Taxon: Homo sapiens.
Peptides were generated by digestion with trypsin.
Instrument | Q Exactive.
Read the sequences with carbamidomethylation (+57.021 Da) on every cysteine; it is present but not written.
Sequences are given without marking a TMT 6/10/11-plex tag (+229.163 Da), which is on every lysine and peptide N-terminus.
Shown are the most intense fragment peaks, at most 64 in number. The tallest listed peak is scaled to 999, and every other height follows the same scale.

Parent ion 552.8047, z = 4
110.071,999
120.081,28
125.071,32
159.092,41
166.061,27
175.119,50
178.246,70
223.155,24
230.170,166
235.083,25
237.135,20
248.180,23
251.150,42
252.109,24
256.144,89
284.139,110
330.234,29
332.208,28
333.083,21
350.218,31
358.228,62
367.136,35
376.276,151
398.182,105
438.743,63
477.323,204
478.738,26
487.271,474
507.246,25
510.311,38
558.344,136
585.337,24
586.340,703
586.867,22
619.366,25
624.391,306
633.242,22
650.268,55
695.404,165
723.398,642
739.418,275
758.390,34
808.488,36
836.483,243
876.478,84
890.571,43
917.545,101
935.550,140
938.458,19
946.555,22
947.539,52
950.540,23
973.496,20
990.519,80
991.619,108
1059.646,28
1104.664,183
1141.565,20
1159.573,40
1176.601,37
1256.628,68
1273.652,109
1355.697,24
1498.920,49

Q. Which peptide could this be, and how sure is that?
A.
1. GAEVHLVPWNHDFTK [very strong]

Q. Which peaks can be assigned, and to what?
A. 110.071 is imm H | 586.340 is b4 | 723.398 is b5 | 487.271 is b3 | 624.391 is y3 | 739.418 is y4 | 836.483 is b6 | 477.323 is y2 | 230.170 is cleaved tag | 695.404 is a5 | 376.276 is y1 | 935.550 is b7 | 558.344 is a4 | 284.139 is int(PW) | 1273.652 is y8 | 398.182 is int(PWN) | 917.545 is b7-H2O | 256.144 is int(PW-CO) | 876.478 is y5 | 990.519 is y6 | 1256.628 is y8-NH3 | 438.743 is y5++ | 358.228 is b2 | 650.268 is int(PWNHD) | 251.150 is int(HL) | 159.092 is imm W | 1159.573 is y7-NH3 | 1176.601 is y7 | 808.488 is a6 | 367.136 is int(NHD) | 350.218 is int(VHL) | 330.234 is a2 | 120.081 is imm F | 1355.697 is y9-NH3 | 252.109 is int(NH) | 223.155 is int(HL-CO) | 973.496 is y6-NH3 | 237.135 is int(VH)

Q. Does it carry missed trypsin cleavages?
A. It has none.

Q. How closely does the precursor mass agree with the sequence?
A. A theoretical m/z of 552.8046 puts the error at +0.2 ppm.